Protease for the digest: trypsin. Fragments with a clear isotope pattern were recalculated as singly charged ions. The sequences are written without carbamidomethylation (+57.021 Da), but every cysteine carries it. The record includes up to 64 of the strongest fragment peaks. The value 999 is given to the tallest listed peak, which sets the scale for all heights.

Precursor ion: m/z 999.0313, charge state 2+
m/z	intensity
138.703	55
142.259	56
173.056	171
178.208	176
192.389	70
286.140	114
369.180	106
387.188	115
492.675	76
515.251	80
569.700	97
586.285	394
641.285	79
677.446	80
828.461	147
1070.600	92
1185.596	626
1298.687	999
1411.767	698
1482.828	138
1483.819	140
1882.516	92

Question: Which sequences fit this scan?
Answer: (+43.01)-ELTQALLDELAEEKPVR (90%)

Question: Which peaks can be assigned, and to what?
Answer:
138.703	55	none
142.259	56	none
173.056	171	b_1+
178.208	176	none
192.389	70	none
286.140	114	b_2+
369.180	106	b_3-H2O+
387.188	115	b_3+
492.675	76	none
515.251	80	b_4+
569.700	97	none
586.285	394	b_5+
641.285	79	none
677.446	80	none
828.461	147	y_7+
1070.600	92	y_9+
1185.596	626	y_10+
1298.687	999	y_11+
1411.767	698	y_12+
1482.828	138	y_13+
1483.819	140	y_13+ isotope
1882.516	92	none

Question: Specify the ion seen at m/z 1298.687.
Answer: The ion observed at m/z 1298.687 is y_11+. It represents the last 11 residues (LDELAEEKPVR), charge 1+.

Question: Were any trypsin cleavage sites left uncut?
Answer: There are none.